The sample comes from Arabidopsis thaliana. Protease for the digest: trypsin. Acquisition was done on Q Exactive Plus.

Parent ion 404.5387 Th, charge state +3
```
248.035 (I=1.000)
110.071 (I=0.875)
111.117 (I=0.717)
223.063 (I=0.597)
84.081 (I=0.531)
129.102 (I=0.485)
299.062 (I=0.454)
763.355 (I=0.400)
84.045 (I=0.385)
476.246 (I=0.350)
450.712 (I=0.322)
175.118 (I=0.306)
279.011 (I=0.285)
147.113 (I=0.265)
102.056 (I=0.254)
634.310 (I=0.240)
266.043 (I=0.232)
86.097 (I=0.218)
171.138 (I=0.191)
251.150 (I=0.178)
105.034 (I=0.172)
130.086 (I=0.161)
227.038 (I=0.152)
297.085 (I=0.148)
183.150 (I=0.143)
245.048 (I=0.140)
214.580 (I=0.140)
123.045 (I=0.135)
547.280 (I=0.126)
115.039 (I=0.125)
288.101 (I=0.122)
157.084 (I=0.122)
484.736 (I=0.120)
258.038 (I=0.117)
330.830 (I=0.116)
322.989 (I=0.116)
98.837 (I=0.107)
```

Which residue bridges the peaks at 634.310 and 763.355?
The step is 129.045; glutamate (E) has residue mass 129.043 and matches it.

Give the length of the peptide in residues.
Peptide length = 11 residues.

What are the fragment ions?
175.118 is y1; 476.246 is y4; 547.280 is y5; 634.310 is y6; 763.355 is y7; 450.712 is y8++; 84.045 is imm(E-H2O); 86.097 is imm(L/I); 102.056 is imm(E); 110.071 is imm(H)

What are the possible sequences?
1. TPIHESAATER (99%)

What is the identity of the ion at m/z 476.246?
m/z 476.246 is y4: the last 4 residues (ATER), charge 1+.

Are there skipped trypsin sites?
Zero.

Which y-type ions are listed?
y1, y4, y5, y6, y7 and y8.